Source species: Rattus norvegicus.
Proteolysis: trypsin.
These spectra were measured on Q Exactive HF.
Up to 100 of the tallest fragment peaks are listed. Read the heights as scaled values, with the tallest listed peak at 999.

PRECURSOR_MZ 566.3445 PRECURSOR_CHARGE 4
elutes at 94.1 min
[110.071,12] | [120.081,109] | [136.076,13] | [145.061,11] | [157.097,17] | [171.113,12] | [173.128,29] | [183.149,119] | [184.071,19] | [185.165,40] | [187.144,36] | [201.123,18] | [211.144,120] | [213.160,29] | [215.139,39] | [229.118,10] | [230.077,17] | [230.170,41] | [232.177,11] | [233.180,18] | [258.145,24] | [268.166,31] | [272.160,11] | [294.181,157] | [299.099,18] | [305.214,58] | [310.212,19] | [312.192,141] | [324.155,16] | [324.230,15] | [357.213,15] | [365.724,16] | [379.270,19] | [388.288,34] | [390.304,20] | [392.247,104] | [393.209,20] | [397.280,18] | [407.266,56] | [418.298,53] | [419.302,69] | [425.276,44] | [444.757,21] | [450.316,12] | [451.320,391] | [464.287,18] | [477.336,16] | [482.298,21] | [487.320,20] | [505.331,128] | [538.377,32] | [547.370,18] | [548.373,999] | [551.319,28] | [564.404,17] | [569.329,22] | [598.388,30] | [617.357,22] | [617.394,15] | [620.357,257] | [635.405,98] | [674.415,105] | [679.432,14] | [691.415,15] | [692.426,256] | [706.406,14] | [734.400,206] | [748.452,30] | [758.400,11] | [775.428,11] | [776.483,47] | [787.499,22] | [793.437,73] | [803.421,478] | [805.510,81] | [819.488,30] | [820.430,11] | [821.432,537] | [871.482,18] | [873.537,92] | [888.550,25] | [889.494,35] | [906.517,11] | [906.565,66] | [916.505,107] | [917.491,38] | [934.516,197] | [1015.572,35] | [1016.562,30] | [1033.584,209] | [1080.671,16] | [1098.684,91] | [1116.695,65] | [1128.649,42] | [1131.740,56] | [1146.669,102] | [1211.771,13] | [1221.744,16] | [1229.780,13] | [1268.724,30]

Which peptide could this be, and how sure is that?
(+304.21)-SIDNSIVLPLTLGSPK(+304.21) (confidence 0.99)

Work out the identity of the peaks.
145.06 int(GS)
171.11 int(LG)
173.13 int(SI-CO)
183.15 int(LP-CO)
185.17 int(IV-CO)
187.14 int(LT-CO)
201.12 int(SI)
211.14 int(LP)
213.16 int(IV)
215.14 int(LT)
229.12 int(ID)
230.08 int(DN)
258.15 int(LGS)
272.16 int(TLG)
294.18 int(PLT-H2O)
305.21 intact tag
310.21 int(VLP)
312.19 int(PLT)
324.23 int(LPL)
392.25 b1
425.28 int(LPLT)
451.32 y1
477.34 a2
482.30 int(PLTLG)
487.32 b2-H2O
505.33 b2
548.37 y2
569.33 int(PLTLGS)
617.39 y3-H2O
620.36 b3
635.41 y3
674.42 y4-H2O
692.43 y4
706.41 a4
734.40 b4
787.50 y5-H2O
793.44 a5
803.42 b5-H2O
805.51 y5
821.43 b5
888.55 y6-H2O
906.52 a6
906.57 y6
916.51 b6-H2O
917.49 b6-NH3
934.52 b6
1015.57 b7-H2O
1016.56 b7-NH3
1033.58 b7
1098.68 y8-H2O
1116.70 y8
1128.65 b8-H2O
1146.67 b8
1211.77 y9-H2O
1229.78 y9

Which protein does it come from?
Endoplasmic reticulum transmembrane helix translocase (Atp13a1, A6KAB6), residues 780 to 795.